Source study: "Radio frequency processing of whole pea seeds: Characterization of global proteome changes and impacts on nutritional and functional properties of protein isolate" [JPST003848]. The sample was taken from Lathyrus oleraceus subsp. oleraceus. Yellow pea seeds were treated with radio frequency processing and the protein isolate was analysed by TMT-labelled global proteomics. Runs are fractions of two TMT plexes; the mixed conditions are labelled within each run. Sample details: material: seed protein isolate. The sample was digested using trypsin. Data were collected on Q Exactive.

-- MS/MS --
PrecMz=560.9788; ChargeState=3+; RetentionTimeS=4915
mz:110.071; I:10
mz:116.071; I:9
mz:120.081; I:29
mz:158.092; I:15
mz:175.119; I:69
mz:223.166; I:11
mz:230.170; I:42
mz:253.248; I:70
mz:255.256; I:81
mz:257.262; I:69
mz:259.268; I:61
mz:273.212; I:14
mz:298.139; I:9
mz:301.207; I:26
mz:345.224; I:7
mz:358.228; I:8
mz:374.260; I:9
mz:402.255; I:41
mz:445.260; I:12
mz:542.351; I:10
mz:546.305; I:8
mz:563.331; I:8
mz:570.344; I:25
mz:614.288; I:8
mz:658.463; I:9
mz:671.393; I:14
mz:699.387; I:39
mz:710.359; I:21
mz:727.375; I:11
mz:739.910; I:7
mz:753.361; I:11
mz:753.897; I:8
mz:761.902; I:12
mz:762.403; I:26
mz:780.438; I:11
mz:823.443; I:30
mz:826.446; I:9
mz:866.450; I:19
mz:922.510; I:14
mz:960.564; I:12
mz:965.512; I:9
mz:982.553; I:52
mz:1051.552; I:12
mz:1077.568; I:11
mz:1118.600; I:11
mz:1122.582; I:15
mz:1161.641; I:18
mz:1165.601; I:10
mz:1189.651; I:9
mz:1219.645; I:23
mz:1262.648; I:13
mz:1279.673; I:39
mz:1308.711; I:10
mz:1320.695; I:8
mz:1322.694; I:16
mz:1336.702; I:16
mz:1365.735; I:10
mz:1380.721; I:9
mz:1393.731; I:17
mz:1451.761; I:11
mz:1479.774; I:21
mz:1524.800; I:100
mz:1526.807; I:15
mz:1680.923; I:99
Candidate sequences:
#1 [TMT6plex]-ATPAEVLANAFGLR with a sodium ion in place of a proton (+21.982 Da) (unlocalised): 0.90
Measured neutral mass: 1679.915 Da
Matched peaks: [(175.119, "y1"), (345.224, "y3"), (563.331, "y5"), (960.564, "y9"), (1279.673, "y12"), (1380.721, "y13"), (301.207, "b1"), (402.255, "b2"), (570.344, "b4"), (1118.600, "b9"), (1189.651, "b10"), (1336.702, "b11"), (1393.731, "b12"), (158.092, "y1-NH3"), (546.305, "y5-NH3"), (1165.601, "y11-NH3"), (1262.648, "y12-NH3"), (273.212, "a1"), (374.260, "a2"), (542.351, "a4"), (1161.641, "a10"), (1308.711, "a11"), (1365.735, "a12"), (1680.923, "p"), (120.081, "immonium F"), (230.170, "whole tag")]